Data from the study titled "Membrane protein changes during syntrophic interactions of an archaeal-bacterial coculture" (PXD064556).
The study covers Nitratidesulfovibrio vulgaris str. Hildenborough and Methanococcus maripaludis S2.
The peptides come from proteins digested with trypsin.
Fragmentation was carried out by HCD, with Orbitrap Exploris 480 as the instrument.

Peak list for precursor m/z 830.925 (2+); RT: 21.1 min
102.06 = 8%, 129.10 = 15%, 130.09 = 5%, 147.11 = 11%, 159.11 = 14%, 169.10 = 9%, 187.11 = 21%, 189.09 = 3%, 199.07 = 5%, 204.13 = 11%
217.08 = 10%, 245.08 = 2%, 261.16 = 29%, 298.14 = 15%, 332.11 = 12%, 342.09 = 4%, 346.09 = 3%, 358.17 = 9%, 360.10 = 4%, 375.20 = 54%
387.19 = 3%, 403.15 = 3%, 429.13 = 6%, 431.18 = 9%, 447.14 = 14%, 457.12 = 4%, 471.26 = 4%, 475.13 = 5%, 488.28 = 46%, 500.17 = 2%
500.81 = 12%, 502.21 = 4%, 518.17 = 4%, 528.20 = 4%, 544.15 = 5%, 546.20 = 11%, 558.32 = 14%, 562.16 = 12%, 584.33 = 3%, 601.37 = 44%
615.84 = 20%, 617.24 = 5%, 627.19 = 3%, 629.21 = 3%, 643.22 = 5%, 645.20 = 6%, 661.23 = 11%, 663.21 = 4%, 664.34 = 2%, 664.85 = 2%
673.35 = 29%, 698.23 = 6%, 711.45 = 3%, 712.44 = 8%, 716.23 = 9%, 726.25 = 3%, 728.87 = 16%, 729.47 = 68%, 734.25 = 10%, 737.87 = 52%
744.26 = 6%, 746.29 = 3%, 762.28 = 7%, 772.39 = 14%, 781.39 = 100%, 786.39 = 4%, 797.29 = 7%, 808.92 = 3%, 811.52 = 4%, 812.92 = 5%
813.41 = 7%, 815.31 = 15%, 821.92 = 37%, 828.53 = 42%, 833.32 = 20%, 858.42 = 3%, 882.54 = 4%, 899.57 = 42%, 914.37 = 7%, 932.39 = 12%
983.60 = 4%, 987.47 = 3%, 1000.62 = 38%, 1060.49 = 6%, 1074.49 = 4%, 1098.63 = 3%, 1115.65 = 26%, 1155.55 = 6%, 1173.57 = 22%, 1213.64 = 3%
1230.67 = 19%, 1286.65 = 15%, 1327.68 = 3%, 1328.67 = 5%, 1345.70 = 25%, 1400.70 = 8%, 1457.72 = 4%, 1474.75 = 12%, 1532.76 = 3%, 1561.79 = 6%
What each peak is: 102.06: immonium E, 129.10: y1-H2O, 130.09: y1-NH3, 147.11: y1, 159.11: a2, 169.10: b2-H2O, 187.11: b2, 189.09: internal SE-CO, 199.07: internal SE-H2O, 204.13: y2, 217.08: internal SE, 245.08: internal ED, 261.16: y3, 298.14: b3-H2O, 332.11: internal SED, 342.09: internal EDD-H2O, 346.09: internal DDD, 358.17: y4-NH3, 360.10: internal EDD, 375.20: y4, 387.19: internal DTAV, 403.15: internal DDTA, 431.18: b4, 447.14: internal SEDD, 471.26: y5-NH3, 475.13: internal EDDD, 488.28: y5, 500.81: y10^2, 528.20: b5-H2O, 546.20: b5, 558.32: y11^2, 601.37: y6, 615.84: y12^2, 643.22: b6-H2O, 661.23: b6, 664.34: y13-H2O^2, 664.85: y13-NH3^2, 673.35: y13^2, 712.44: y7-NH3, 728.87: y14-H2O^2, 737.87: y14^2, 744.26: b7-H2O, 762.28: b7, 772.39: y15-H2O^2, 781.39: y15^2, 815.31: b8-H2O, 821.92: precursor-H2O^2, 828.53: y8, 833.32: b8, 882.54: y9-NH3, 899.57: y9, 914.37: b9-H2O, 932.39: b9, 983.60: y10-NH3, 1000.62: y10, 1060.49: b10, 1098.63: y11-NH3, 1115.65: y11, 1155.55: b11-H2O, 1173.57: b11, 1213.64: y12-NH3, 1230.67: y12, 1286.65: b12, 1327.68: y13-H2O, 1328.67: y13-NH3, 1345.70: y13, 1400.70: b13, 1457.72: b14, 1474.75: y14
ID: VSEDDDTAVKIINGGK (50%); or VSEDDDTAVKLINGGK (50%)